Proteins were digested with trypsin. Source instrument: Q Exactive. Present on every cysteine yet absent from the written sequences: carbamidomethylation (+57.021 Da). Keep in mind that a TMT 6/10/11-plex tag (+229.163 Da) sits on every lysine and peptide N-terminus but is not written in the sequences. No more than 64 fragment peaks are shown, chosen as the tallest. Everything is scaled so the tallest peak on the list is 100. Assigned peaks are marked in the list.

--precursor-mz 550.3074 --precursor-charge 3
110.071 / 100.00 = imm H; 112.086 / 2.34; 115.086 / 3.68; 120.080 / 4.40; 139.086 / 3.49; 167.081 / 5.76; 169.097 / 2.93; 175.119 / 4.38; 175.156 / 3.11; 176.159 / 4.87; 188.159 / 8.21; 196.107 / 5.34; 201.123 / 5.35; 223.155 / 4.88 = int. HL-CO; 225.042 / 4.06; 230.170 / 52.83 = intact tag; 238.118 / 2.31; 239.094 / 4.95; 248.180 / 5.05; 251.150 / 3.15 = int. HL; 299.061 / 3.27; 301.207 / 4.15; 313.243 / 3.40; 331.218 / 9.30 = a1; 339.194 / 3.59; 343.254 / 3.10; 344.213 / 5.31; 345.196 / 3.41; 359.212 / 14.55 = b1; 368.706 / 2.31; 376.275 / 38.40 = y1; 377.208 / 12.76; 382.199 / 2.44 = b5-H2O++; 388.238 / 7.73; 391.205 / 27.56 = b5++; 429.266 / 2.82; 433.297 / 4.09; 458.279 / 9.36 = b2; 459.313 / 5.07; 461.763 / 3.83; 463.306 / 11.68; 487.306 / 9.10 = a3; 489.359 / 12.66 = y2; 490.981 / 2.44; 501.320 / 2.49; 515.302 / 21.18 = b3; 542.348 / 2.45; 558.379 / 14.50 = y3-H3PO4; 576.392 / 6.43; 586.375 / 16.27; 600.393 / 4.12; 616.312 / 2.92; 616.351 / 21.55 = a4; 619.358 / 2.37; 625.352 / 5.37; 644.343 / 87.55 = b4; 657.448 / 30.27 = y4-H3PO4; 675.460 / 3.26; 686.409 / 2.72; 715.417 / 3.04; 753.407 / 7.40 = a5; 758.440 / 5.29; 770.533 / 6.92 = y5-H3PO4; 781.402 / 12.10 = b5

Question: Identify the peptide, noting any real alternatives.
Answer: EVGEHLVS(+79.97)IK (confident, 99%)

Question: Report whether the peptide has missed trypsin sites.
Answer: It has none.

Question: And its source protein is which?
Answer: Filamin-B (FLNB, O75369), residues 1970 to 1979.

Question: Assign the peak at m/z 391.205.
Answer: Identity of m/z 391.205: b5++ - the first 5 residues (EVGEH), charge 2+.